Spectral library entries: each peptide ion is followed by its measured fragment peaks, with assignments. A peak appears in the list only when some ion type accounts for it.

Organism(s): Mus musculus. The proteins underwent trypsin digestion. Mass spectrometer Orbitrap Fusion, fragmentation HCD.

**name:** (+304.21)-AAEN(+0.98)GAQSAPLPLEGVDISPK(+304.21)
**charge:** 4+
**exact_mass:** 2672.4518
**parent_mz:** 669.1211
m/e | relative abundance | assignment
----- | ----- | -----
548.375 | 1000 | y2
451.321 | 503 | y1
819.419 | 495 | b6
748.382 | 469 | b5
274.691 | 469 | y2 2+
635.407 | 451 | y3
576.333 | 382 | b3
611.305 | 286 | internal PLEGVD
183.149 | 280 | internal PL-CO
447.290 | 252 | b2
211.144 | 246 | internal PL
340.187 | 220 | internal PLE
691.359 | 202 | b4
376.253 | 168 | b1
863.518 | 166 | y5
1105.547 | 144 | b9
397.209 | 122 | internal PLEG
318.207 | 98 | y3 2+
496.278 | 98 | internal PLEGV
801.407 | 91 | b6-H2O
1315.681 | 88 | b11
1016.501 | 80 | b8-H2O
730.371 | 80 | b5-H2O
791.422 | 78 | a6
1087.536 | 76 | b9-H2O
947.478 | 75 | b7
748.493 | 72 | y4
679.899 | 68 | y10 2+
101.071 | 67 | imm(Q)
201.123 | 61 | internal IS
1019.608 | 60 | y7
720.386 | 57 | a5
550.325 | 54 | internal PLPLE
305.215 | 48 | tag ion
157.097 | 45 | internal GV
272.125 | 44 | internal GVD
401.167 | 43 | internal EGVD
421.280 | 43 | internal PLPL
617.396 | 42 | y3-H2O
//
Reliability: 0.99

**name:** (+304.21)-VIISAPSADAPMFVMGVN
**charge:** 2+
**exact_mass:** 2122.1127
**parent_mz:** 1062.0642
m/e | relative abundance | assignment
----- | ----- | -----
788.523 | 1000 | b5
1229.709 | 739 | b10
229.101 | 427 | internal PM
630.454 | 394 | b3
371.157 | 376 | internal PSAD
770.512 | 370 | b5-H2O
717.487 | 361 | b4
376.170 | 349 | internal PMF
517.370 | 332 | b2
1158.671 | 322 | b9
404.285 | 262 | b1
442.195 | 157 | internal PSADA
699.476 | 139 | b4-H2O
201.106 | 135 | internal PM-CO
288.139 | 121 | internal VMG
475.239 | 114 | internal PMFV
663.303 | 96 | internal PMFVMG
120.081 | 85 | imm(F)
539.246 | 79 | internal PSADAP
189.070 | 78 | internal MG
232.129 | 67 | y2
760.528 | 58 | a5
247.145 | 49 | internal FV
972.607 | 43 | b7
1211.695 | 41 | b10-H2O
1043.648 | 41 | b8
305.215 | 40 | tag ion
376.291 | 39 | a1
606.283 | 39 | internal PMFVM
185.093 | 37 | internal PS
//
Reliability: 0.99

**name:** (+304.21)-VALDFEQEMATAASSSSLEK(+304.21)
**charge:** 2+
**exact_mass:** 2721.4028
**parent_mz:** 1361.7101
m/e | relative abundance | assignment
----- | ----- | -----
404.286 | 1000 | b1
808.407 | 669 | y13 2+
703.435 | 654 | b4
451.324 | 568 | y1
475.324 | 366 | b2
580.369 | 298 | y2
305.216 | 246 | tag ion
1112.619 | 237 | y8
1236.651 | 228 | b8
376.290 | 226 | a1
588.408 | 209 | b3
1041.579 | 186 | y7
780.482 | 177 | y4
979.543 | 177 | b6
867.516 | 154 | y5
693.448 | 133 | y3
954.544 | 132 | y6
//
Reliability: 0.99

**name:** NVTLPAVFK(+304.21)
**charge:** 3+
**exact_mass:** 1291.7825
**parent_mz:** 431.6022
m/e | relative abundance | assignment
----- | ----- | -----
120.081 | 1000 | imm(F)
451.321 | 629 | y1
297.156 | 493 | b3-H2O
169.098 | 381 | internal PA
186.124 | 359 | a2
598.389 | 354 | y2
214.119 | 268 | b2
141.103 | 215 | internal PA-CO
410.241 | 144 | b4-H2O
268.166 | 109 | internal PAV
315.167 | 105 | b3
187.145 | 93 | internal TL-CO
305.216 | 66 | tag ion
697.458 | 56 | y3
215.139 | 40 | internal TL
282.182 | 37 | internal LPA
197.093 | 35 | b2-NH3
211.145 | 31 | internal LP
768.492 | 31 | y4
428.250 | 29 | b4
197.129 | 23 | internal TL-H2O
383.231 | 22 | internal TLPA
299.699 | 18 | y2 2+
287.172 | 16 | a3
298.140 | 15 | b3-NH3
//
Reliability: 0.99

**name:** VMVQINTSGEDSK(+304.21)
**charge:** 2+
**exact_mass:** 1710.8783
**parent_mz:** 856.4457
m/e | relative abundance | assignment
----- | ----- | -----
231.117 | 1000 | b2
839.445 | 674 | y5
926.477 | 591 | y6
1141.568 | 579 | y8
228.135 | 528 | internal VQ
203.121 | 444 | a2
1027.524 | 402 | y7
538.354 | 375 | y2
1254.650 | 290 | y9
653.380 | 289 | y3
451.322 | 276 | y1
330.186 | 248 | b3
359.176 | 246 | internal MVQ
458.244 | 204 | b4
1124.537 | 151 | y8-NH3
1123.558 | 148 | y8-H2O
341.218 | 144 | internal VQI
305.216 | 113 | tag ion
472.259 | 101 | internal MVQI
101.071 | 86 | imm(Q)
782.420 | 84 | y4
216.098 | 80 | internal NT
1009.514 | 73 | y7-H2O
213.108 | 53 | b2-H2O
//
Reliability: 0.99